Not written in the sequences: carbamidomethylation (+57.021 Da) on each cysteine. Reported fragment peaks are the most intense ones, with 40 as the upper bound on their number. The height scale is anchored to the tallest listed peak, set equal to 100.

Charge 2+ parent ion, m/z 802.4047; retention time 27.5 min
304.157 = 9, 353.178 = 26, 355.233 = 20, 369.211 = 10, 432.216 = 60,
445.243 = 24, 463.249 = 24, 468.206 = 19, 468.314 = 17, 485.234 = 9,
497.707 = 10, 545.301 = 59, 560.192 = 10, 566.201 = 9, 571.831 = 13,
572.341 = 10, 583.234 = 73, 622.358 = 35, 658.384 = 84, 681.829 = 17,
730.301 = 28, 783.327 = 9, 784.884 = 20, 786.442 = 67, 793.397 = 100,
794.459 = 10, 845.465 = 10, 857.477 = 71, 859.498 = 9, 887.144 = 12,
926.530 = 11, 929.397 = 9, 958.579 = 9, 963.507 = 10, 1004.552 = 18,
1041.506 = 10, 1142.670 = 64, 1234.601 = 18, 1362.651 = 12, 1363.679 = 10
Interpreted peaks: 304.157 = y2 | 432.216 = y3 | 545.301 = y4 | 658.384 = y5 | 786.442 = y6 | 857.477 = y7 | 1004.552 = y8 | 1234.601 = y10 | 1362.651 = y11 | 681.829 = y11^2 | 485.234 = b4 | 353.178 = b3-17 | 468.206 = b4-17 | 583.234 = b5-17 | 730.301 = b6-17 | 929.397 = b8-17 | 1041.506 = b9-18 | 793.397 = precursor-18^2 | 355.233 = internal QLL
First choice: QLQDDFAQLLQER
Certainty: 99%
Not ruled out: none in contention
PTMs: none | Chemical formula: C69H110N20O24 | Matched intensity: 68% | Cleavages seen: 10 of 12 | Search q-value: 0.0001

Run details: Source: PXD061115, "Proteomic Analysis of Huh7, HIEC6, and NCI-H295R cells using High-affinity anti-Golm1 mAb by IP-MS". Sample from Homo sapiens. The digesting enzyme was trypsin. Instrument of acquisition: Bruker Daltonics timsTOF series.